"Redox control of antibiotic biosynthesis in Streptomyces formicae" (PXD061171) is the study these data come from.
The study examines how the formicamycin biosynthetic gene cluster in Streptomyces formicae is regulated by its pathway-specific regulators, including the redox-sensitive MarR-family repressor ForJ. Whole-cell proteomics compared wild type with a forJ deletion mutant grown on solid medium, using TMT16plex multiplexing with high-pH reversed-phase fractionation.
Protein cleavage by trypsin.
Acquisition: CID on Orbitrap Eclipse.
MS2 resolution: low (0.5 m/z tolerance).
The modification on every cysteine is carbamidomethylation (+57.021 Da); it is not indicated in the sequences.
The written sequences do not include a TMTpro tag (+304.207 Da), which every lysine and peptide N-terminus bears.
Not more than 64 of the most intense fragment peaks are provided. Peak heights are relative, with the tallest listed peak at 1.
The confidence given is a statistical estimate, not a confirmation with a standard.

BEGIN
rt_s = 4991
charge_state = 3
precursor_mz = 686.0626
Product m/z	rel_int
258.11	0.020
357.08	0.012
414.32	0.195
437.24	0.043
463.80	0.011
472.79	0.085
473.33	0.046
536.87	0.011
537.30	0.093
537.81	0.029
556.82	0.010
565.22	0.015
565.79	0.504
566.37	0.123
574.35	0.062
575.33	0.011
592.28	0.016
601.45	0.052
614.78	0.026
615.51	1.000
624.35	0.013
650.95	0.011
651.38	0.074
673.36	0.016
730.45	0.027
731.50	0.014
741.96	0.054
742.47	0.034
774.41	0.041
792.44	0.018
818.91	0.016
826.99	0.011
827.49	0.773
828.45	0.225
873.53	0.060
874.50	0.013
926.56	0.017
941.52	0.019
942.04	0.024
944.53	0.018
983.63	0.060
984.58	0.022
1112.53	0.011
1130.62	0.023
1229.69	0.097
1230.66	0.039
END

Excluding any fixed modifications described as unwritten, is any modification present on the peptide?
None.

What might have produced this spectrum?
ALDGIVAEGVPGVTAQVR
Confidence: high, 99%

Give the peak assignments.
y8^2+ (414.32), b6^2+ (437.24), b7^2+ (472.79), y4 (473.33), b8^2+ (537.30), b9^2+ (565.79), y5 (574.35), y5 iso1 (575.33), b10^2+ (615.51), y7 (730.45), y7 iso1 (731.50), b13^2+ (741.96), b5 (774.41), y8 (827.49), y8 iso1 (828.45), b6 (873.53), b6 iso1 (874.50), b7 (944.53), y10 (983.63), y10 iso1 (984.58), b9 (1130.62), b10 (1229.69), b10 iso1 (1230.66)

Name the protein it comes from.
D-alanyl-D-alanine carboxypeptidase (KY5_2767c, A0A291Q8H2), residues 42 to 59.